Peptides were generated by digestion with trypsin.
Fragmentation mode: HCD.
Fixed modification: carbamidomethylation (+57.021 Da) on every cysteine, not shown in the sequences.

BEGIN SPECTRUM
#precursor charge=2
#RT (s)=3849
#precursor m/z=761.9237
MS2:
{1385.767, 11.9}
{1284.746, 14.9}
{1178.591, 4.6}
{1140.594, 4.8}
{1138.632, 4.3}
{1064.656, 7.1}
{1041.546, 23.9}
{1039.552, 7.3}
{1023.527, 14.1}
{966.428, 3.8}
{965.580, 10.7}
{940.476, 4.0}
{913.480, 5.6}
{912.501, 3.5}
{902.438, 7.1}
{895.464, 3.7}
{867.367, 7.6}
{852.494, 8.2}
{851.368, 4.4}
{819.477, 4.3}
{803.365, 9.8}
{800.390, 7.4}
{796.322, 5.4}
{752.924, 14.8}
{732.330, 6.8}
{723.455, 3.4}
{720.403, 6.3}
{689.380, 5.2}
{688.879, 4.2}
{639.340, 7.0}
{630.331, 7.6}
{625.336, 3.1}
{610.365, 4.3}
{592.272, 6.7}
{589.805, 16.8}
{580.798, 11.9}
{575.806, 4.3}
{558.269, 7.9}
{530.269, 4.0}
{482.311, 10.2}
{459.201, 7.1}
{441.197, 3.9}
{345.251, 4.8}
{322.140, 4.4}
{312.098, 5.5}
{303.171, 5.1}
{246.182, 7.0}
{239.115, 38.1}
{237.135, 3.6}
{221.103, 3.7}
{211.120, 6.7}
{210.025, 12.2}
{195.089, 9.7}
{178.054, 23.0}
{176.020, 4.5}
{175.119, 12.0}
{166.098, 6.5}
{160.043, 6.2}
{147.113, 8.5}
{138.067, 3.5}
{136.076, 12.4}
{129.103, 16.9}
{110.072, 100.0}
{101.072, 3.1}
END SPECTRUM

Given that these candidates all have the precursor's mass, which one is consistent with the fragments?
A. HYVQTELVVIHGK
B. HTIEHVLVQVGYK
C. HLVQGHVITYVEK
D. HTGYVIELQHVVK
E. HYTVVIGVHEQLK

D.

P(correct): 0.99
Peak identities: y1 (147.11); y2 (246.18); y3 (345.25); y4 (482.31); y5 (610.37); y6 (723.46); y7 (852.49); y8 (965.58); y9 (1064.66); y11 (1284.75); y12 (1385.77); b2 (239.12); b4 (459.20); b5 (558.27); b7 (800.39); b8 (913.48); b9 (1041.55); b10 (1178.59); b10(2+) (589.81); b11(2+) (639.34); b12(2+) (688.88); y1-H2O (129.10); b2-H2O (221.10); b8-H2O (895.46); b9-H2O (1023.53); b10-H2O(2+) (580.80); b11-H2O(2+) (630.33); a2 (211.12); prec-H2O(2+) (752.92); int(HV) (237.14); int(TGY) (322.14); imm Q (101.07); imm H (110.07); imm Y (136.08); b12(2+) M+1 (689.38)